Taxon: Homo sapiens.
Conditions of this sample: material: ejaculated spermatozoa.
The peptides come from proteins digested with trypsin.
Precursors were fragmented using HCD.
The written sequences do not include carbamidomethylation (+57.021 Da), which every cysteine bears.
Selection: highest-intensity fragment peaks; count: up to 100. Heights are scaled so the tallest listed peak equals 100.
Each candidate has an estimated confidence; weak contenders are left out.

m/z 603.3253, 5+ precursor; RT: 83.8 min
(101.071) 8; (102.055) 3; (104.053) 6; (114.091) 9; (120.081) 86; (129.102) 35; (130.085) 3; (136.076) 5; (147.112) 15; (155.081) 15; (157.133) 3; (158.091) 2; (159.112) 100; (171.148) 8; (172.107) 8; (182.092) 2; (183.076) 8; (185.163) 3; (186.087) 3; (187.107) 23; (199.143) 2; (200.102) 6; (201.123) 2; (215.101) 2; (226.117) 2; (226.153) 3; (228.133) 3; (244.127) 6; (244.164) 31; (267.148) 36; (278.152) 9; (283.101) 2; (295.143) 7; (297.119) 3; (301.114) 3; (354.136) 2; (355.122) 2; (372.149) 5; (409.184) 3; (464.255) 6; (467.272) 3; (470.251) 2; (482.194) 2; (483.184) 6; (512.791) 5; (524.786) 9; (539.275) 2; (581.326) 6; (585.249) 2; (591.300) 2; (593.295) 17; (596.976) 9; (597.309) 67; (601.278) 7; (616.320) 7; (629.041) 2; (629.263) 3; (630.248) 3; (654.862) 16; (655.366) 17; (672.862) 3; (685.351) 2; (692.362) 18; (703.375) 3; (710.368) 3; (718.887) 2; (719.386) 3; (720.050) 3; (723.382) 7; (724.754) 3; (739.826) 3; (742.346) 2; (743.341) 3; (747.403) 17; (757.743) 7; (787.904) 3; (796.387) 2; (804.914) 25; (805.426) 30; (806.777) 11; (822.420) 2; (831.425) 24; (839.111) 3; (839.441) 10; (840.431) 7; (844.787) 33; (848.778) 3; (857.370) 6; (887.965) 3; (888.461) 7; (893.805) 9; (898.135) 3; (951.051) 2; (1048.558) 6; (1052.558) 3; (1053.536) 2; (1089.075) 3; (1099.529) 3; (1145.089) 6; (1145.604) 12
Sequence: SVFFNFIRNLLSETIFKRDQSPEPK
Estimated confidence: 0.99
Modified residues: none
Formula: C139H214N36O39
Calculated mass: 3011.5869 Da
Precursor error: +1.1 ppm
Matched intensity: 45%
Bonds covered: 16 of 24
Source protein: A-kinase anchor protein 3 (AKAP3, O75969)
Species: Homo sapiens
Stretches of unproven order: S1-V2, R8-L10, F16-D19, Q20-S21, P22-E23
Interpreted peaks:
147.11: y1
244.16: y2
470.25: y4
685.35: y6
616.32: y10(2+)
672.86: y11(2+)
723.38: y12(2+)
787.90: y13(2+)
831.43: y14(2+)
887.97: y15(2+)
720.05: y18(3+)
757.74: y19(3+)
806.78: y20(3+)
844.79: y21(3+)
893.81: y22(3+)
187.11: b2
742.35: b6
129.10: y1-H2O
130.09: y1-NH3
226.15: y2-H2O
539.28: y5-H2O
822.42: y14-H2O(2+)
159.11: a2
409.18: internal FFN
101.07: imm Q
102.06: imm E
120.08: imm F
888.46: y15(2+) M+1